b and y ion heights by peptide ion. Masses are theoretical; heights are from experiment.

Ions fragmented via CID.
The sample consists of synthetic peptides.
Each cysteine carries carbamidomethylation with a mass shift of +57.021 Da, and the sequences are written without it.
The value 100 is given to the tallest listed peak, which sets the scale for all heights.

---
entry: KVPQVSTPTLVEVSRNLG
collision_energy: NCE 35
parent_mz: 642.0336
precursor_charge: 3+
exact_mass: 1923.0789
peakList:
- [228.171, 1, "b2"]
- [303.166, 1, "y3"]
- [387.709, 1, "y7^2"]
- [437.243, 1, "y8^2"]
- [453.282, 1, "b4"]
- [459.267, 7, "y4"]
- [469.769, 2, "b9^2"]
- [526.311, 7, "b10^2"]
- [546.299, 12, "y5"]
- [552.350, 3, "b5"]
- [575.845, 20, "b11^2"]
- [592.835, 3, "y11^2"]
- [686.875, 1, "y13^2"]
- [689.901, 17, "b13^2"]
- [733.417, 15, "b14^2"]
- [736.409, 2, "y14^2"]
- [740.430, 2, "b7"]
- [774.410, 10, "y7"]
- [811.467, 22, "b15^2"]
- [848.965, 1, "y16^2"]
- [868.489, 100, "b16^2"]
- [873.479, 3, "y8"]
- [1051.615, 2, "b10"]
- [1150.683, 1, "b11"]

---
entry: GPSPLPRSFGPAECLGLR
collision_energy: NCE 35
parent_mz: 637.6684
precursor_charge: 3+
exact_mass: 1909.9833
peakList:
- [242.114, 4, "b3"]
- [345.224, 3, "y3"]
- [452.250, 2, "b5"]
- [458.309, 11, "y4"]
- [470.256, 1, "b9^2"]
- [486.750, 5, "y9^2"]
- [498.767, 2, "b10^2"]
- [560.284, 2, "y10^2"]
- [582.812, 6, "b12^2"]
- [618.339, 9, "y5"]
- [647.333, 2, "b13^2"]
- [727.348, 3, "b14^2"]
- [730.377, 65, "y13^2"]
- [747.382, 6, "y6"]
- [783.890, 4, "b15^2"]
- [786.919, 9, "y14^2"]
- [792.436, 2, "b8"]
- [812.401, 2, "b16^2"]
- [818.419, 2, "y7"]
- [835.446, 100, "y15^2"]
- [868.943, 2, "b17^2"]
- [878.962, 37, "y16^2"]
- [915.472, 3, "y8"]
- [939.505, 2, "b9"]
- [972.493, 2, "y9"]
- [996.526, 3, "b10"]

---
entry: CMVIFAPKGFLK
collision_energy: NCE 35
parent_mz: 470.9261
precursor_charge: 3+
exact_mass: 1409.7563
peakList:
- [147.113, 1, "y1"]
- [260.197, 2, "y2"]
- [292.078, 9, "b2"]
- [345.221, 9, "y6^2"]
- [380.739, 6, "y7^2"]
- [391.147, 8, "b3"]
- [407.265, 1, "y3"]
- [454.274, 14, "y8^2"]
- [464.287, 4, "y4"]
- [504.231, 2, "b4"]
- [510.816, 23, "y9^2"]
- [560.350, 100, "y10^2"]
- [576.291, 2, "b10^2"]
- [592.382, 2, "y5"]
- [625.870, 13, "y11^2"]
- [632.833, 2, "b11^2"]
- [651.299, 3, "b5"]
- [689.434, 8, "y6"]
- [722.336, 1, "b6"]
- [760.472, 3, "y7"]
- [907.540, 5, "y8"]

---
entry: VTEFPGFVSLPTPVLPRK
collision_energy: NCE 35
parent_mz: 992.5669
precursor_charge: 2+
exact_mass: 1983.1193
peakList:
- [330.166, 1, "b3"]
- [400.267, 8, "y3"]
- [477.234, 2, "b4"]
- [513.351, 7, "y4"]
- [631.309, 3, "b6"]
- [677.416, 3, "y12^2"]
- [705.927, 2, "y13^2"]
- [709.472, 22, "y6"]
- [754.453, 52, "y14^2"]
- [778.377, 7, "b7"]
- [810.520, 4, "y7"]
- [827.988, 38, "y15^2"]
- [877.445, 11, "b8"]
- [892.509, 10, "y16^2"]
- [907.572, 100, "y8"]
- [919.514, 2, "b17^2"]
- [943.033, 8, "y17^2"]
- [964.477, 6, "b9"]
- [1020.656, 17, "y9"]
- [1077.562, 11, "b10"]
- [1107.688, 56, "y10"]
- [1206.757, 29, "y11"]
- [1275.662, 3, "b12"]
- [1353.825, 6, "y12"]
- [1410.847, 10, "y13"]
- [1471.783, 4, "b14"]
- [1507.900, 63, "y14"]
- [1584.867, 6, "b15"]
- [1654.968, 2, "y15"]

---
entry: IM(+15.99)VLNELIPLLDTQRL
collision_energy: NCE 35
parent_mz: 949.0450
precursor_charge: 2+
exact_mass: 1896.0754
peakList:
- [360.195, 3, "b3"]
- [473.279, 2, "b4"]
- [478.282, 2, "y8^2"]
- [517.309, 16, "y4"]
- [534.824, 3, "y9^2"]
- [587.322, 3, "b5"]
- [591.366, 1, "y10^2"]
- [632.336, 30, "y5"]
- [655.888, 7, "y11^2"]
- [712.909, 6, "y12^2"]
- [716.365, 14, "b6"]
- [745.420, 9, "y6"]
- [818.985, 60, "y14^2"]
- [829.449, 29, "b7"]
- [858.504, 4, "y7"]
- [883.498, 47, "b15^2"]
- [892.503, 12, "y15^2"]
- [955.557, 100, "y8"]
- [1039.586, 1, "b9"]
- [1068.641, 24, "y9"]
- [1152.670, 11, "b10"]
- [1181.725, 13, "y10"]
- [1265.754, 13, "b11"]
- [1310.768, 6, "y11"]
- [1380.781, 4, "b12"]
- [1424.811, 16, "y12"]
- [1537.895, 2, "y13"]
- [1636.963, 3, "y14"]

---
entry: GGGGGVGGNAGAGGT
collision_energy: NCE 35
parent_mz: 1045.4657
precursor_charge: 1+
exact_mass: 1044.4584
peakList:
- [362.167, 1, "y5"]
- [385.183, 4, "b6"]
- [433.204, 8, "y6"]
- [499.226, 6, "b8"]
- [547.247, 9, "y7"]
- [604.269, 29, "y8"]
- [613.269, 14, "b9"]
- [661.290, 100, "y9"]
- [684.306, 59, "b10"]
- [741.327, 19, "b11"]
- [760.358, 22, "y10"]
- [812.365, 97, "b12"]
- [817.380, 32, "y11"]
- [869.386, 54, "b13"]
- [874.401, 29, "y12"]
- [926.407, 79, "b14"]
- [931.423, 50, "y13"]
- [988.444, 12, "y14"]